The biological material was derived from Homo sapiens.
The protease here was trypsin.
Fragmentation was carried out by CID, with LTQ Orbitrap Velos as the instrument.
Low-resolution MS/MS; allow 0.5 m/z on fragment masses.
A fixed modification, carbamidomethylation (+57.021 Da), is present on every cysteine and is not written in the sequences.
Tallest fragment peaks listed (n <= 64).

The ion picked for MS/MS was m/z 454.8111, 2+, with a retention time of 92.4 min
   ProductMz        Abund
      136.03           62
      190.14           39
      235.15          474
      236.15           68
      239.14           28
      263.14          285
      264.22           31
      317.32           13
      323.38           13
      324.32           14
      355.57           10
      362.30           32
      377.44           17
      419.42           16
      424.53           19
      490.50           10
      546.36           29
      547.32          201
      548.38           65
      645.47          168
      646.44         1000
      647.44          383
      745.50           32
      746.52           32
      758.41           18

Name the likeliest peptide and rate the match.
YVVGLIIK(+4) (0.99)

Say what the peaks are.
[(235.15, "a2"), (263.14, "b2"), (362.30, "b3"), (547.32, "y5"), (548.38, "y5 M+1"), (645.47, "b6"), (646.44, "y6"), (647.44, "y6 M+1"), (745.50, "y7")]

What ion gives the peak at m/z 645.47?
The ion observed at m/z 645.47 is b6. It represents the first 6 residues (YVVGLI), charge 1+.

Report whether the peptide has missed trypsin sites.
There are none.

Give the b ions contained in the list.
b2, b3 and b6.